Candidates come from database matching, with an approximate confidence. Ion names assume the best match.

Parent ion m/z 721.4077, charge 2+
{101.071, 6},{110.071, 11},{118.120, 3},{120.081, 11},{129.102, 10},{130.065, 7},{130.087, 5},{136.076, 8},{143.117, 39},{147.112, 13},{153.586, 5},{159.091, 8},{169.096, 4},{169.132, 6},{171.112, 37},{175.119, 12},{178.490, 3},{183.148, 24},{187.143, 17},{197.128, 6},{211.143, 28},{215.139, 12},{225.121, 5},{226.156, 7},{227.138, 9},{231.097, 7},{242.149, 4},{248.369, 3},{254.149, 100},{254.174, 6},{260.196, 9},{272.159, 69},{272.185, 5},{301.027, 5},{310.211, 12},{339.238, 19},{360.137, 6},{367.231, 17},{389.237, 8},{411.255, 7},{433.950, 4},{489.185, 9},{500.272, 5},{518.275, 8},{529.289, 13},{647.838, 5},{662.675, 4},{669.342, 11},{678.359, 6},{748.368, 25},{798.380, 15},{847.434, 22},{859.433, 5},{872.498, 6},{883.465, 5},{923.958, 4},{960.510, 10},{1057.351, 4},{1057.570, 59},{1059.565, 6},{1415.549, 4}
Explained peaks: 147.112: y1+ | 260.196: y2+ | 389.237: y3+ | 518.275: y4+ | 748.368: y6+ | 847.434: y7+ | 960.510: y8+ | 1057.570: y9+ | 529.289: y9++ | 171.112: b2+ | 272.159: b3+ | 129.102: y1-H2O+ | 130.087: y1-NH3+ | 500.272: y4-H2O+ | 254.149: b3-H2O+ | 367.231: b4-H2O+ | 143.117: a2+ | 183.148: int LP-CO | 187.143: int LT-CO | 197.128: int LT-H2O | 211.143: int LP | 215.139: int LT | 231.097: int TE | 310.211: int PLV | 360.137: int TEE | 411.255: int PLVT | 669.342: int PLVTEE
Peptide call: GLTLPLVTEEELK (prob. 99%)
Modifications: none | Explained intensity: 72% | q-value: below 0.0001 | Order not fixed by the main ion series: G1-L2, T8-E9

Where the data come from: Species of origin: Nitrospira moscoviensis. The sample: run type: fraction series; strain: M-1; genome: NZ_CP011801.1; material: cells; medium: NOB mineral salts medium with nitrite; setting: membrane bioreactor, steady state; extract: soluble protein fraction, high pH reversed-phase fractionated; fraction: high pH fraction 8. Enzyme: trypsin. Instrument of acquisition: Q Exactive.